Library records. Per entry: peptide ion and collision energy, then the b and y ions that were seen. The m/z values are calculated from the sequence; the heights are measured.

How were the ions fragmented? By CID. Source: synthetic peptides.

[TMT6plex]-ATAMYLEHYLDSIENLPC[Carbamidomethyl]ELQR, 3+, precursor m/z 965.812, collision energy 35
m/z=301.207 relInt=20 ion=b1
m/z=416.262 relInt=30 ion=y3
m/z=473.292 relInt=40 ion=b3
m/z=573.794 relInt=360 ion=b8++
m/z=604.333 relInt=40 ion=b4
m/z=655.326 relInt=240 ion=b9++
m/z=679.840 relInt=10 ion=y11++
m/z=705.335 relInt=30 ion=y5
m/z=711.868 relInt=120 ion=b10++
m/z=737.354 relInt=20 ion=y12++
m/z=767.396 relInt=80 ion=b5
m/z=769.382 relInt=450 ion=b11++
m/z=793.896 relInt=30 ion=y13++
m/z=802.388 relInt=929 ion=y6
m/z=812.898 relInt=160 ion=b12++
m/z=869.440 relInt=80 ion=b13++
m/z=875.427 relInt=280 ion=y14++
m/z=880.480 relInt=90 ion=b6
m/z=915.472 relInt=160 ion=y7
m/z=933.961 relInt=729 ion=b14++
m/z=943.957 relInt=310 ion=y15++
m/z=990.982 relInt=500 ion=b15++
m/z=1008.478 relInt=20 ion=y16++
m/z=1009.523 relInt=230 ion=b7
m/z=1029.515 relInt=200 ion=y8
m/z=1047.524 relInt=999 ion=b16++
m/z=1146.582 relInt=60 ion=b8
m/z=1158.557 relInt=300 ion=y9
m/z=1212.072 relInt=10 ion=y19++
m/z=1240.587 relInt=60 ion=b19++
m/z=1247.591 relInt=20 ion=y20++
m/z=1271.641 relInt=70 ion=y10
m/z=1297.129 relInt=90 ion=b20++
m/z=1309.645 relInt=30 ion=b9
m/z=1358.673 relInt=150 ion=y11
m/z=1361.159 relInt=80 ion=b21++
m/z=1473.700 relInt=110 ion=y12
m/z=1537.756 relInt=20 ion=b11
m/z=1586.784 relInt=80 ion=y13
m/z=1749.848 relInt=30 ion=y14

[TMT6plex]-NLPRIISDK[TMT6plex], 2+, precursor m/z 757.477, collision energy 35
m/z=344.213 relInt=70 ion=b1
m/z=376.276 relInt=789 ion=y1
m/z=457.297 relInt=80 ion=b2
m/z=468.813 relInt=10 ion=b6++
m/z=491.303 relInt=30 ion=y2
m/z=529.332 relInt=80 ion=y7++
m/z=569.843 relInt=539 ion=b8++
m/z=578.335 relInt=80 ion=y3
m/z=585.874 relInt=60 ion=y8++
m/z=691.419 relInt=50 ion=y4
m/z=710.451 relInt=50 ion=b4
m/z=804.503 relInt=60 ion=y5
m/z=823.535 relInt=20 ion=b5
m/z=936.619 relInt=30 ion=b6
m/z=1023.651 relInt=30 ion=b7
m/z=1057.657 relInt=70 ion=y7
m/z=1138.678 relInt=999 ion=b8
m/z=1170.741 relInt=20 ion=y8

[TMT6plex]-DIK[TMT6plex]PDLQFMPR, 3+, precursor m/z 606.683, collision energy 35
m/z=272.172 relInt=20 ion=y2
m/z=345.197 relInt=90 ion=b1
m/z=403.212 relInt=10 ion=y3
m/z=408.273 relInt=130 ion=b3++
m/z=458.281 relInt=30 ion=b2
m/z=502.255 relInt=10 ion=y8++
m/z=514.313 relInt=999 ion=b5++
m/z=550.281 relInt=50 ion=y4
m/z=570.855 relInt=60 ion=b6++
m/z=634.884 relInt=190 ion=b7++
m/z=678.339 relInt=30 ion=y5
m/z=680.884 relInt=40 ion=y9++
m/z=708.419 relInt=260 ion=b8++
m/z=737.426 relInt=240 ion=y10++
m/z=773.939 relInt=230 ion=b9++
m/z=791.423 relInt=619 ion=y6
m/z=815.539 relInt=10 ion=b3
m/z=822.465 relInt=70 ion=b10++
m/z=906.450 relInt=10 ion=y7
m/z=1003.503 relInt=110 ion=y8

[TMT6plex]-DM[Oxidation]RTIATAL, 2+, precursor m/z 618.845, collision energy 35
m/z=203.139 relInt=20 ion=y2
m/z=304.187 relInt=20 ion=y3
m/z=345.197 relInt=999 ion=b1
m/z=373.232 relInt=120 ion=y7++
m/z=375.224 relInt=60 ion=y4
m/z=431.736 relInt=80 ion=b5++
m/z=446.750 relInt=10 ion=y8++
m/z=467.255 relInt=120 ion=b6++
m/z=488.308 relInt=10 ion=y5
m/z=492.233 relInt=20 ion=b2
m/z=517.779 relInt=400 ion=b7++
m/z=553.297 relInt=759 ion=b8++
m/z=589.356 relInt=40 ion=y6
m/z=648.334 relInt=30 ion=b3
m/z=745.457 relInt=30 ion=y7
m/z=749.381 relInt=20 ion=b4
m/z=862.465 relInt=40 ion=b5
m/z=892.492 relInt=909 ion=y8
m/z=933.503 relInt=60 ion=b6
m/z=1034.550 relInt=20 ion=b7

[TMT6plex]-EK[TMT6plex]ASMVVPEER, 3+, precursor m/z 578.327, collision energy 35
m/z=175.119 relInt=90 ion=y1
m/z=304.162 relInt=569 ion=y2
m/z=358.739 relInt=40 ion=b2++
m/z=359.213 relInt=40 ion=b1
m/z=394.258 relInt=60 ion=b3++
m/z=437.774 relInt=160 ion=b4++
m/z=503.294 relInt=430 ion=b5++
m/z=530.257 relInt=130 ion=y4
m/z=552.828 relInt=539 ion=b6++
m/z=602.362 relInt=789 ion=b7++
m/z=629.325 relInt=80 ion=y5
m/z=650.889 relInt=40 ion=b8++
m/z=687.884 relInt=100 ion=y10++
m/z=715.410 relInt=999 ion=b9++
m/z=716.471 relInt=190 ion=b2
m/z=728.394 relInt=70 ion=y6
m/z=779.931 relInt=220 ion=b10++
m/z=859.434 relInt=40 ion=y7
m/z=946.466 relInt=40 ion=y8
m/z=1005.580 relInt=20 ion=b5
m/z=1017.503 relInt=20 ion=y9
m/z=1104.649 relInt=50 ion=b6
m/z=1203.717 relInt=100 ion=b7

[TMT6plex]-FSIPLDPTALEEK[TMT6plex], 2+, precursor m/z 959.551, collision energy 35
m/z=376.276 relInt=30 ion=y1
m/z=377.239 relInt=80 ion=b1
m/z=464.271 relInt=220 ion=b2
m/z=505.318 relInt=50 ion=y2
m/z=577.355 relInt=360 ion=b3
m/z=634.361 relInt=40 ion=y3
m/z=671.377 relInt=20 ion=y10++
m/z=674.407 relInt=10 ion=b4
m/z=747.445 relInt=40 ion=y4
m/z=787.492 relInt=50 ion=b5
m/z=818.482 relInt=20 ion=y5
m/z=902.518 relInt=829 ion=b6
m/z=1016.583 relInt=999 ion=y7
m/z=1131.609 relInt=60 ion=y8
m/z=1171.656 relInt=10 ion=b9
m/z=1244.694 relInt=20 ion=y9
m/z=1284.740 relInt=10 ion=b10
m/z=1341.746 relInt=729 ion=y10
m/z=1413.783 relInt=30 ion=b11
m/z=1454.830 relInt=30 ion=y11
m/z=1541.862 relInt=60 ion=y12
m/z=1542.825 relInt=60 ion=b12

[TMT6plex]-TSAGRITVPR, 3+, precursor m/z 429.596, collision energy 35
m/z=175.119 relInt=180 ion=y1
m/z=236.648 relInt=20 ion=y4++
m/z=272.172 relInt=320 ion=y2
m/z=293.190 relInt=30 ion=y5++
m/z=331.218 relInt=70 ion=b1
m/z=351.708 relInt=789 ion=b5++
m/z=371.240 relInt=210 ion=y3
m/z=399.751 relInt=70 ion=y7++
m/z=418.250 relInt=240 ion=b2
m/z=435.269 relInt=30 ion=y8++
m/z=458.774 relInt=350 ion=b7++
m/z=472.288 relInt=999 ion=y4
m/z=478.785 relInt=140 ion=y9++
m/z=489.287 relInt=260 ion=b3
m/z=508.309 relInt=959 ion=b8++
m/z=546.308 relInt=210 ion=b4
m/z=556.835 relInt=360 ion=b9++
m/z=585.372 relInt=629 ion=y5
m/z=798.494 relInt=50 ion=y7
m/z=916.541 relInt=20 ion=b7